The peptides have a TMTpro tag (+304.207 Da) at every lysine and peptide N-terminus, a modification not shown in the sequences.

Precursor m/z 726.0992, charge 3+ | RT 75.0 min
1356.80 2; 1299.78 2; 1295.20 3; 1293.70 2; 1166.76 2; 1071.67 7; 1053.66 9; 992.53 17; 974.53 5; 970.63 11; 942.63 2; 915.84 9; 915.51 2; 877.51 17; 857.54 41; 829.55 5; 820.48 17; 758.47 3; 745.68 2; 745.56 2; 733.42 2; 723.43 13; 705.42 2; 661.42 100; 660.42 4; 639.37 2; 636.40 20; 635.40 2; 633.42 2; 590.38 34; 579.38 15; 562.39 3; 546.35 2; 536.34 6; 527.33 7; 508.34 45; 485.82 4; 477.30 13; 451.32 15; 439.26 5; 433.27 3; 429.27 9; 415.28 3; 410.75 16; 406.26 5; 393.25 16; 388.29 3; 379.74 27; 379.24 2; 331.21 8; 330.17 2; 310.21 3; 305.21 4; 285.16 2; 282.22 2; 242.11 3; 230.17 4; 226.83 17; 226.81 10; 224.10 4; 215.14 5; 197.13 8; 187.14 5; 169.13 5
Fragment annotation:
451.32,y1
508.34,y2
579.38,y3
636.40,y4
723.43,y5
820.48,y6
410.75,y6++
877.51,y7
439.26,y7++
992.53,y8
406.26,b1
477.30,b2
590.38,b3
661.42,b4
758.47,b5
857.54,b6
970.63,b7
1071.67,b8
1299.78,b10
1356.80,b11
705.42,y5-H2O
974.53,y8-H2O
1053.66,b8-H2O
1166.76,b9-H2O
562.39,a3
633.42,a4
829.55,a6
942.63,a7
169.13,PV-CO internal
187.14,IT-CO internal
197.13,PV internal
215.14,IT internal
224.10,GPS-H2O internal
242.11,GPS internal
310.21,PVI internal
330.17,TID internal
639.37,PVITID internal
305.21,cleaved tag
Call: TAIAPVITIDGPSGAGK [0.99]
Mods: only the fixed ones | Matched intensity: 75% | Bonds covered: 16 of 16 | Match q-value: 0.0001 | Measured neutral mass: 2175.276 Da

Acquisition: Digestion protease: trypsin. The data come from Orbitrap Fusion Lumos.